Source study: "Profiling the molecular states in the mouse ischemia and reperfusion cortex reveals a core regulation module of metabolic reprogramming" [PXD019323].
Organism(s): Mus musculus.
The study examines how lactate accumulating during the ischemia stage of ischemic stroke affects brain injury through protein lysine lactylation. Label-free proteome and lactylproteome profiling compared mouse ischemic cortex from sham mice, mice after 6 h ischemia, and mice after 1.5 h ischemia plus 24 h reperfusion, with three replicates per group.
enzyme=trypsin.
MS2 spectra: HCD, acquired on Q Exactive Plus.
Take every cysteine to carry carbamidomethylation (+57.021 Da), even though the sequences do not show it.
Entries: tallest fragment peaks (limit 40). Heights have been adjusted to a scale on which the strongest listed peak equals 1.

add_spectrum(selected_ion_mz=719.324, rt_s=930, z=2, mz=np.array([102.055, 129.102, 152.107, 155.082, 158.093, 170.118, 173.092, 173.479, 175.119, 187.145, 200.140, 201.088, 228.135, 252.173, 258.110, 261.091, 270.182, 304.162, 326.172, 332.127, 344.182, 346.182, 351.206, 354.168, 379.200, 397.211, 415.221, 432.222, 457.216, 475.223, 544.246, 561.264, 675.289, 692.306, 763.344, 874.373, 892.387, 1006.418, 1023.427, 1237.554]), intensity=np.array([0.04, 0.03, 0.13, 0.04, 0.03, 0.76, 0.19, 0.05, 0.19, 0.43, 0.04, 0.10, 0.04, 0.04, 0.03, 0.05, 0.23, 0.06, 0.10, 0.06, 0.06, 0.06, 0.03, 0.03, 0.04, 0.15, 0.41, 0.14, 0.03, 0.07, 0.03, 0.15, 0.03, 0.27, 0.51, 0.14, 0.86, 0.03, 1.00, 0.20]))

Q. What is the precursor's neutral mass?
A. A neutral mass of 1436.633 Da follows from (m/z − 1.00728) × 2.

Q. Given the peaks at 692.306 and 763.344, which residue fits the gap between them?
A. It works out to 71.038, which fits alanine (A) (residue mass 71.037).

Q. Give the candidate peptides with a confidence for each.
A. AEK[hydroxyisobutyryl]MEAMEQER (prob. 90%)

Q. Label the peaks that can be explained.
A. 102.055 -> Imm-E, 158.093 -> y1-NH3, 173.092 -> a2, 175.119 -> y1, 201.088 -> b2, 258.110 -> int EQ, 261.091 -> int ME, 304.162 -> y2, 326.172 -> int EK[hydroxyisobutyryl]-H2O, 332.127 -> int MEA, 344.182 -> int EK[hydroxyisobutyryl], 346.182 -> int K[hydroxyisobutyryl]M, 397.211 -> b3-H2O, 415.221 -> b3, 432.222 -> y3, 457.216 -> int EK[hydroxyisobutyryl]M-H2O, 475.223 -> int EK[hydroxyisobutyryl]M, 561.264 -> y4, 692.306 -> y5, 763.344 -> y6, 874.373 -> y7-H2O, 892.387 -> y7, 1006.418 -> b8, 1023.427 -> y8, 1237.554 -> y9

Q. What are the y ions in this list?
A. y1, y2, y3, y4, y5, y6, y7, y8 and y9.

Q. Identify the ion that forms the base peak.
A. The peak at m/z 1023.427 belongs to y8, i.e. the last 8 residues (MEAMEQER), charge 1+.

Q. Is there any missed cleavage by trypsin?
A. Missed cleavages: none.